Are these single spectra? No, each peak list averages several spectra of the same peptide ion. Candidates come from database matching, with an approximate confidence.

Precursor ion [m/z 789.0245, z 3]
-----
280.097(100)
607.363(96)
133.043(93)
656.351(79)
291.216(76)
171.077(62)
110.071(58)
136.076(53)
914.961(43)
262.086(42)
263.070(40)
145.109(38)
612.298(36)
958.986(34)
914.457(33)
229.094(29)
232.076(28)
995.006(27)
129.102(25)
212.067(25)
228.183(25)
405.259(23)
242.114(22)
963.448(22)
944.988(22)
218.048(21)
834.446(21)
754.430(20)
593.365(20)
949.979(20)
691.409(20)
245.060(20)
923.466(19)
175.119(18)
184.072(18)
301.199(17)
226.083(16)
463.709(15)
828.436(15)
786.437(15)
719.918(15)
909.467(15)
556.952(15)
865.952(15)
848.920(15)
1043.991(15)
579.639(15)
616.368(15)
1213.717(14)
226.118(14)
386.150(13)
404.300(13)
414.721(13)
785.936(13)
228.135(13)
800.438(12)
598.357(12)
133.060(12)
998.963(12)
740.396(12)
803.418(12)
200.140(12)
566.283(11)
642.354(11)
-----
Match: (itraq4)-RLSS(ph)EEIK(itraq4)PAGC(cam)C(cam)SAAC(cam)T [60%]; alternatively (itraq4)-RLS(ph)SEEIK(itraq4)PAGC(cam)C(cam)SAAC(cam)T [40%]
Too few site-determining ions to place the modification firmly.
Interpreted peaks for the first candidate: y2 +C(cam)T at 280.097; b6^2 at 463.709; b8^2 +IK(itraq4) at 656.351; b10^2 +PA at 740.396; b12^2 +GC(cam) at 848.920; y2-H2O at 262.086; b6-H3PO4 at 828.436; b6-H3PO4^2 at 414.721; b8-H3PO4 at 1213.717; b8-H3PO4^2 at 607.363; b10-H3PO4^2 at 691.409; b11-H3PO4^2 at 719.918; b14-H3PO4^2 at 923.466; b14-H2O^2 at 963.448; b15-H3PO4^2 at 958.986; b15-H2O^2 at 998.963; int(PAG) at 226.118; int(PAGC(cam)) at 386.150; Imm-C(cam) at 133.043; intact tag at 145.109

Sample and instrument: Source organism: Plasmodium falciparum. The technique used to fragment the peptides was HCD.